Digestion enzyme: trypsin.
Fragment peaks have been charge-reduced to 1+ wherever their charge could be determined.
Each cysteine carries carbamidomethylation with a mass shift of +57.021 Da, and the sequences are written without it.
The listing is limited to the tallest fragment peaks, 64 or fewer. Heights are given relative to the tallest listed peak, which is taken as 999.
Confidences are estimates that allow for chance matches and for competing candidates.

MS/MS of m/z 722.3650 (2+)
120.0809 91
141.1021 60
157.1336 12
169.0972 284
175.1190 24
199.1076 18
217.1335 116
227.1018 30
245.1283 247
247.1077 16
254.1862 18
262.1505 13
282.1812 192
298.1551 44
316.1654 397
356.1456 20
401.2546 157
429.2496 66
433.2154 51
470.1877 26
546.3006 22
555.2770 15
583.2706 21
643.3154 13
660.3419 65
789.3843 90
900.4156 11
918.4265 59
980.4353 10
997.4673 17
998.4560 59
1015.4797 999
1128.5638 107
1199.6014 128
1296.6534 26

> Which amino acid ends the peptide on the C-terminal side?
Arginine, symbol R.

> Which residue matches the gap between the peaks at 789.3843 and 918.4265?
Gap of 129.0422 observed, consistent with residue mass 129.0426 for glutamate (E).

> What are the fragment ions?
175.12 → y1
262.15 → y2
433.22 → y4
546.30 → y5
660.34 → y6
789.38 → y7
918.43 → y8
1015.48 → y9
1128.56 → y10
1199.60 → y11
1296.65 → y12
245.13 → b2
316.17 → b3
429.25 → b4
643.32 → y6-NH3
900.42 → y8-H2O
997.47 → y9-H2O
998.46 → y9-NH3
298.16 → b3-H2O
217.13 → a2
401.25 → a4
141.10 → PA-CO internal
169.10 → PA internal
199.11 → PE-CO internal
227.10 → PE internal
282.18 → PAL internal
356.15 → PEE internal
470.19 → PEEN internal
583.27 → PEENI internal
120.08 → imm(F)

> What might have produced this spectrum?
FPALPEENIGNSR - 0.99

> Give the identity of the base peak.
Ion: y9. m/z: 1015.4797. Corresponds to the last 9 residues (PEENIGNSR), charge 1+.

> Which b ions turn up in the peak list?
b2, b3 and b4.

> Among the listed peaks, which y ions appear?
y1, y2, y4, y5, y6, y7, y8, y9, y10, y11 and y12.

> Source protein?
Fatty acid synthase (SFRICE_016610, A0A2H1WN88, Spodoptera frugiperda), residues 1670 to 1682 (shared; other genes: 1).